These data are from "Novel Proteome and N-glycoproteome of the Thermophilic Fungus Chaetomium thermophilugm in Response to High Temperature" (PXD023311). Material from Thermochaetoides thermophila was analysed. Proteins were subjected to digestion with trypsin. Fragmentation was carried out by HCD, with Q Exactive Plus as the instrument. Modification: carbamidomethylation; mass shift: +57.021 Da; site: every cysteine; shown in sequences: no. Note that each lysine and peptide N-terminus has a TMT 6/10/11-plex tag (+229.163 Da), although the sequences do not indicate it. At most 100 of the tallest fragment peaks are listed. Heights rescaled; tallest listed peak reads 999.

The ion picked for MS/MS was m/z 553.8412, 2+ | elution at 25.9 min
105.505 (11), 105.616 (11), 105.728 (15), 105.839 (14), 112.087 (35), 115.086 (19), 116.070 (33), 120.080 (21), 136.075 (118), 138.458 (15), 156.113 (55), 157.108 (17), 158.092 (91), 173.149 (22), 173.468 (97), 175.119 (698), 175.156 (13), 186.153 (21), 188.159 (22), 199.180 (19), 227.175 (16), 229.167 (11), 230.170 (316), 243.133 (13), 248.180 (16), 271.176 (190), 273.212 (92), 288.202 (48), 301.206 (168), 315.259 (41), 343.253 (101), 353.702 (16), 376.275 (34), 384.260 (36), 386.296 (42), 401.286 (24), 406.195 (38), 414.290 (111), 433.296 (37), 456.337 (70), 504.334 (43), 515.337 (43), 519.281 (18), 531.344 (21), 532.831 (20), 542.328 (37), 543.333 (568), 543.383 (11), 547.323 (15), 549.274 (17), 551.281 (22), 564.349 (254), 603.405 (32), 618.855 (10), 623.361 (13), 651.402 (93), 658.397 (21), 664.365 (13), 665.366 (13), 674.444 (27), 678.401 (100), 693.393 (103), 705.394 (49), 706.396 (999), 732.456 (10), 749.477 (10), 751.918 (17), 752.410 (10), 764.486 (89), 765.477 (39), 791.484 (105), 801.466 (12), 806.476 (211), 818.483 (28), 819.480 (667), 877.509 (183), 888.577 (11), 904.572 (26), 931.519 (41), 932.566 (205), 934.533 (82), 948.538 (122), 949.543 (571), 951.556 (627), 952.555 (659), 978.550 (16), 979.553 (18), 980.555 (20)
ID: AIEYILR
Estimated confidence: confident, 99%
Calculated mass: 1105.6698 Da; Precursor mass error: -1.8 ppm; Bonds covered: 6 of 6; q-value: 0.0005; From protein: Acyl carrier protein (CTHT_0050230, G0SBG9); Organism: Chaetomium thermophilum; Observed mass: 1105.668 Da; Residues whose order the peaks leave open: none
What each peak is: b4 (706.396); y1 (175.119); b5 (819.480); b3 (543.333); cleaved tag (230.170); y4 (564.349); y6 (806.476); b6 (932.566); y2-NH3 (271.176); b1 (301.206); imm Y (136.075); b2 (414.290); a5 (791.484); y5 (693.393); a4 (678.401); a1 (273.212); y1-NH3 (158.092); y2 (288.202); a3 (515.337); a2 (386.296); int IEY (406.195); y3-NH3 (384.260); imm R-NH3 (112.087); a6 (904.572); y3 (401.286); int IL-CO (199.180); int IEYI (519.281); y1-H2O (157.108); int IL (227.175); y4-NH3 (547.323); int IE (243.133); b5-H2O (801.466)